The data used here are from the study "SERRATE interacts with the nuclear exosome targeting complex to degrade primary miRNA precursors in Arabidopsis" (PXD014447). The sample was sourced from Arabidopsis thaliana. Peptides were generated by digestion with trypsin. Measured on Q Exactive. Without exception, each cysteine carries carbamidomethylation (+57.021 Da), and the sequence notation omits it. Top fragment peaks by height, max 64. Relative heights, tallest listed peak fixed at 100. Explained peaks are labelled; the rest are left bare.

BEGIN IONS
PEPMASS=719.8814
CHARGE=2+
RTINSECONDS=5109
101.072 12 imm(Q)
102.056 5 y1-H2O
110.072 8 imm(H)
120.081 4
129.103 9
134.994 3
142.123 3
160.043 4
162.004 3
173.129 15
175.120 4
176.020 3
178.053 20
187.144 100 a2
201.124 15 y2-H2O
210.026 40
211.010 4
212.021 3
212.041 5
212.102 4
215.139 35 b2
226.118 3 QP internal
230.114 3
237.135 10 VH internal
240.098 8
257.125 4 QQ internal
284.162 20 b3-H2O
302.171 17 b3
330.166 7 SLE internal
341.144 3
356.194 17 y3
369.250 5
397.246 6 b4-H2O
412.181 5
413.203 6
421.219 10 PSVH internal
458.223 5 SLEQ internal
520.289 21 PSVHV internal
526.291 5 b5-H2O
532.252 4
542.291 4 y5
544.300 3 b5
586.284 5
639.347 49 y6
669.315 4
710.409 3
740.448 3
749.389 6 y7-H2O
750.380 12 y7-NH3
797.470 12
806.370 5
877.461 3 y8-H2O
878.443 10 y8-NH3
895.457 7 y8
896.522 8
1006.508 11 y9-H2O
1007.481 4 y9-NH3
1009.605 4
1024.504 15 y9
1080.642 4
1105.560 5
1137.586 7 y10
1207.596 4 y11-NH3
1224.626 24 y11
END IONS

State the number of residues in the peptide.
13 residues.

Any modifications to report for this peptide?
None.

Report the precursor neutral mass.
It comes to 1437.748 Da, via (m/z − 1.00728) × 2.

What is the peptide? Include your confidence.
TISLEQQPSVHVT (0.99)

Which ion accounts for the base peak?
That's a2 at m/z 187.144, in other words the first 2 residues (TI), charge 1+, minus CO.